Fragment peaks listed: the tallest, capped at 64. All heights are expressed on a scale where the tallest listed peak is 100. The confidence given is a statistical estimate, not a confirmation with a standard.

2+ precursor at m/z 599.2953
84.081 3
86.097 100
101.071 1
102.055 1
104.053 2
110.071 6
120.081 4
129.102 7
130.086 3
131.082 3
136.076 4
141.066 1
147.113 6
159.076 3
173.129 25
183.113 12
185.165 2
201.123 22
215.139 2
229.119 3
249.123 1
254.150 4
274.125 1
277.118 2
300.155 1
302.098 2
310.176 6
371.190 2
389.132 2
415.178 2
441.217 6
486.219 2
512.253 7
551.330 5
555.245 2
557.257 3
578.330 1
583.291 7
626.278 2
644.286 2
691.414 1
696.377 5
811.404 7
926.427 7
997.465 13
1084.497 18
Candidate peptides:
* ISADDLAAMYK - confident
Molecular formula: C52H84N12O18S | Monoisotopic mass: 1196.5747 Da | Bonds covered: 10 of 10 | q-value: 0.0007 | From protein: Enolase (NEMVEDRAFT_v1g229475, A7S5Z0) | Residues: 272-282 | Organism: Nematostella vectensis | Measured neutral mass: 1196.576 Da
Explained peaks:
m/z 84.08: K-NH3 immonium
m/z 86.10: L/I immonium
m/z 104.05: M immonium
m/z 129.10: y1-H2O
m/z 130.09: y1-NH3
m/z 131.08: SA-CO internal
m/z 136.08: Y immonium
m/z 141.07: SA-H2O internal
m/z 147.11: y1
m/z 159.08: SA internal
m/z 173.13: a2
m/z 183.11: b2-H2O
m/z 201.12: b2
m/z 229.12: DL internal
m/z 254.15: b3-H2O
m/z 300.16: DLA internal
m/z 302.10: ADD internal
m/z 310.18: y2
m/z 371.19: DLAA internal
m/z 389.13: SADD internal
m/z 441.22: y3
m/z 512.25: y4
m/z 583.29: y5
m/z 696.38: y6
m/z 811.40: y7
m/z 926.43: y8
m/z 997.47: y9
m/z 1084.50: y10

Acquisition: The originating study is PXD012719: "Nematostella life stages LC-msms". The sample was prepared from Nematostella vectensis. Digestion enzyme: trypsin. Precursors were fragmented using HCD; instrument: Q Exactive.